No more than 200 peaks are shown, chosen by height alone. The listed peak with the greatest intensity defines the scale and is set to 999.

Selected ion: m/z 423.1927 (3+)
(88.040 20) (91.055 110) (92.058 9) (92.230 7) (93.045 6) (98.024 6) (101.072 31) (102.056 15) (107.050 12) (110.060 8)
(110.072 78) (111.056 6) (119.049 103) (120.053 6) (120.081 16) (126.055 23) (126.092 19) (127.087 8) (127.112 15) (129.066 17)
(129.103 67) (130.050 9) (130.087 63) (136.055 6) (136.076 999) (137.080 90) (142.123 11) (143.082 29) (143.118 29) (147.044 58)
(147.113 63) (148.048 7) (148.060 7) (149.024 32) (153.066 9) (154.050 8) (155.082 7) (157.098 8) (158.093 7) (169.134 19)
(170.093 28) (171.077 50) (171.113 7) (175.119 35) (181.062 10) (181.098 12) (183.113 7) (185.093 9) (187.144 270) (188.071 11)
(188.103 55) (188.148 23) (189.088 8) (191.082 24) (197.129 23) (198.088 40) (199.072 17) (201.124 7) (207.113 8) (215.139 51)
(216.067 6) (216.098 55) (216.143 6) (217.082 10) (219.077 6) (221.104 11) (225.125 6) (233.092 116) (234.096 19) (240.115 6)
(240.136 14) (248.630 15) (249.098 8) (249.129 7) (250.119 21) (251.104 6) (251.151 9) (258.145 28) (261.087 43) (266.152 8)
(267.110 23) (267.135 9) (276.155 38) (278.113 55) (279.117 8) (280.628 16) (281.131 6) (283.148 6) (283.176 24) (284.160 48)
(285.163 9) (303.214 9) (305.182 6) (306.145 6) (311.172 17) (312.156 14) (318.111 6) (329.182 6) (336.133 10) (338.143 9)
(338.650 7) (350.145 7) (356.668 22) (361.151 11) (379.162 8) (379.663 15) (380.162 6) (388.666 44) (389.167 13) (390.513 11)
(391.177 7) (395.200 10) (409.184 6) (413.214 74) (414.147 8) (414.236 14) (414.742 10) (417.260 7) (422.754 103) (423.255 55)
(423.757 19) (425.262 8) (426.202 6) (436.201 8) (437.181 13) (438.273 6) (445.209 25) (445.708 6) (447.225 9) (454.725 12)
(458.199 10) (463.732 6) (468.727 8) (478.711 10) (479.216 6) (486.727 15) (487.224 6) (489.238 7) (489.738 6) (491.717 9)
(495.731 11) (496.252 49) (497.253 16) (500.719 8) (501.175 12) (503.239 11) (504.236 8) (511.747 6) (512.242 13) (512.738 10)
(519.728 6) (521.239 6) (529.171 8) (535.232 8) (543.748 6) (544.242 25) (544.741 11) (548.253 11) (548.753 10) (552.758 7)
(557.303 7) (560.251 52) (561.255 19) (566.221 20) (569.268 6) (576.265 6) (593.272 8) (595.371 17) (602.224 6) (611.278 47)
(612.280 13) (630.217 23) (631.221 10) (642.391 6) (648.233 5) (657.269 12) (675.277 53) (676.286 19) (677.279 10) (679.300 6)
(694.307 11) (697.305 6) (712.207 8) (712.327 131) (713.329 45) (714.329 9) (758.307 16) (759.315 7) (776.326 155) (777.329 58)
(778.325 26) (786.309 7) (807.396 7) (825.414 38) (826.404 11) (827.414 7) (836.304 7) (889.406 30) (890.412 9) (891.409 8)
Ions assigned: 147.11 -> y_1, 276.16 -> y_2, 413.21 -> y_3, 207.11 -> y_3²⁺, 560.25 -> y_4, 280.63 -> y_4²⁺, 675.28 -> y_5, 338.14 -> y_5²⁺, 776.33 -> y_6, 388.67 -> y_6²⁺, 889.41 -> y_7, 445.21 -> y_7²⁺, 495.73 -> y_8²⁺, 552.76 -> y_9²⁺, 278.11 -> b_2, 379.16 -> b_3, 129.10 -> y_1-H2O, 130.09 -> y_1-NH3, 258.15 -> y_2-H2O, 395.20 -> y_3-H2O, 496.25 -> y_4-CH4SO, 248.63 -> y_4-CH4SO²⁺, 611.28 -> y_5-CH4SO, 657.27 -> y_5-H2O, 306.15 -> y_5-CH4SO²⁺, 712.33 -> y_6-CH4SO, 758.31 -> y_6-H2O, 356.67 -> y_6-CH4SO²⁺, 379.66 -> y_6-H2O²⁺, 825.41 -> y_7-CH4SO, 436.20 -> y_7-H2O²⁺, 463.73 -> y_8-CH4SO²⁺, 486.73 -> y_8-H2O²⁺, 543.75 -> y_9-H2O²⁺, 544.24 -> y_9-NH3²⁺, 261.09 -> b_2-NH3, 361.15 -> b_3-H2O, 576.27 -> b_5-NH3, 250.12 -> a_2, 187.14 -> int(TL-CO), 188.10 -> int(NT-CO), 189.09 -> int(TD-CO), 197.13 -> int(TL-H2O), 198.09 -> int(NT-H2O), 199.07 -> int(TD-H2O), 215.14 -> int(TL), 216.10 -> int(NT), 217.08 -> int(TD), 249.10 -> int(HE-H2O), 267.11 -> int(HE), 311.17 -> int(NTL-H2O), 329.18 -> int(NTL), 414.15 -> int(M(ox)HE), 501.18 -> int(TDM(ox)H), 529.17 -> int(DM(ox)HE), 88.04 -> imm(D), 102.06 -> imm(E), 110.07 -> imm(H), 136.08 -> imm(Y), 137.08 -> imm(Y) iso1, 188.15 -> int(TL-CO) iso1, 216.14 -> int(TL) iso1, 249.13 -> y_4-CH4SO²⁺ iso1, 279.12 -> b_2 iso1, 281.13 -> y_4²⁺ iso1, 380.16 -> y_6-H2O²⁺ iso1, 389.17 -> y_6²⁺ iso1, 445.71 -> y_7²⁺ iso1, 487.22 -> y_8-H2O²⁺ iso1, 497.25 -> y_4-CH4SO iso1, 544.74 -> y_9-NH3²⁺ iso1, 561.26 -> y_4 iso1, 612.28 -> y_5-CH4SO iso1, 676.29 -> y_5 iso1, 713.33 -> y_6-CH4SO iso1, 714.33 -> y_6-CH4SO iso2, 759.32 -> y_6-H2O iso1, 777.33 -> y_6 iso1, 890.41 -> y_7 iso1, 891.41 -> y_7 iso2
Candidates:
  YNTLTDM(ox)HEK (99%)
Modified residues: oxidation on M7 | Chemical formula: C53H82N14O20S | Monoisotopic mass: 1266.5551 Da | Mass error: +1.0 ppm | Protein: Hemolectin (Hml, Q9U5D0) | Protein positions: 3765-3774 | Organism: Drosophila melanogaster | Observed mass: 1266.556 Da | Order not fixed by the main ion series: none

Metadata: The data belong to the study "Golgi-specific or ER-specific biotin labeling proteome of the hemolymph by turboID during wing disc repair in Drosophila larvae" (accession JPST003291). The origin of the sample is Drosophila melanogaster. Recorded for this sample: material: larval hemolymph; genotype: fat body Mgat2-V5-TurboID (Golgi-targeted); treatment: wing disc ablation. Proteins were cut into peptides with trypsin. The instrument was Q Exactive, and the fragmentation method was HCD.